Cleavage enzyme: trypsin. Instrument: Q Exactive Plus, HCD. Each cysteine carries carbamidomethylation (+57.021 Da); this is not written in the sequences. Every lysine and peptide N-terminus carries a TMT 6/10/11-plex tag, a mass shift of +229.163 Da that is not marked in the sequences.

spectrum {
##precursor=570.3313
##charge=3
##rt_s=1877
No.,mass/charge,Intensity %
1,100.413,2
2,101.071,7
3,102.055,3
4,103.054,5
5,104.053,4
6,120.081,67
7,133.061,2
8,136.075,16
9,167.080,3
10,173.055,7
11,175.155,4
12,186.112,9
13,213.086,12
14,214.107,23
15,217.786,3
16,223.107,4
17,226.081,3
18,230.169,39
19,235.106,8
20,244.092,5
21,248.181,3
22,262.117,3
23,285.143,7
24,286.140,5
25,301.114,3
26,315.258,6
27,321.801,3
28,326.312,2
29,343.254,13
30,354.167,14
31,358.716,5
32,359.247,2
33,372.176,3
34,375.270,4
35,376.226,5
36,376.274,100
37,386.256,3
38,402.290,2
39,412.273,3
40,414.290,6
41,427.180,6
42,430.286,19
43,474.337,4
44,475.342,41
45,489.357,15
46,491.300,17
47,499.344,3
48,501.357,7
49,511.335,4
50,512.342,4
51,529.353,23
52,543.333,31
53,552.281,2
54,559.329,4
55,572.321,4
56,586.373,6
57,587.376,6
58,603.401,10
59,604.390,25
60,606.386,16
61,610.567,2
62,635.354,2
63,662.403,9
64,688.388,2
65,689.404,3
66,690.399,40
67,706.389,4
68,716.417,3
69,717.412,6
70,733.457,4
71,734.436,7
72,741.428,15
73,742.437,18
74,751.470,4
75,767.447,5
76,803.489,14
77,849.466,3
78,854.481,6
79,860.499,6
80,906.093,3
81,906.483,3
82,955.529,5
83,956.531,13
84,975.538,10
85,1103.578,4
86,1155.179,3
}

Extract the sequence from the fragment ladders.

The precursor ion (m/z 570.3313, charge 3+) has a neutral mass of 1707.972 Da.

The y series is read from the C-terminus and starts from water plus a proton (19.018):
y1 376.274: +357.256 = K(+229.16)
y2 475.342: +99.068 = V
y3 606.386: +131.044 = M
y4 734.436: +128.050 = Q
y5 849.466: +115.030 = D
y6 906.483: +57.017 = G
From the end of the y ladder to the whole peptide (MH+): 802.50 = a stretch of undetermined residues

b series, read from the N-terminus, starting from a proton (1.007):
b1 343.254: +342.247 = L/I with the terminal +229.16
b2 414.290: +71.036 = A
b3 543.333: +129.043 = E
b4 690.399: +147.066 = F
b5 803.489: +113.090 = L/I
b6 860.499: +57.010 = G
b7 975.538: +115.039 = D
b8 1103.578: +128.040 = Q
Step from the final b ion to the whole peptide (MH+ - H2O): 587.39 = a stretch of undetermined residues

The matching sequence is LAEFLGDQMVK, which has a calculated mass of 1707.964 Da. The ladders do not distinguish L from I.

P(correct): 0.99
Annotation:
101.07: imm. Q
102.06: imm. E
104.05: imm. M
120.08: imm. F
173.06: internal GD
230.17: whole tag
244.09: internal DQ
286.14: internal LGD
301.11: internal GDQ
315.26: a1
343.25: b1
359.25: y1-NH3
376.27: y1
414.29: b2
475.34: y2
543.33: b3
606.39: y3
662.40: a4
690.40: b4
717.41: y4-NH3
734.44: y4
803.49: b5
849.47: y5
860.50: b6
906.48: y6
975.54: b7
1103.58: b8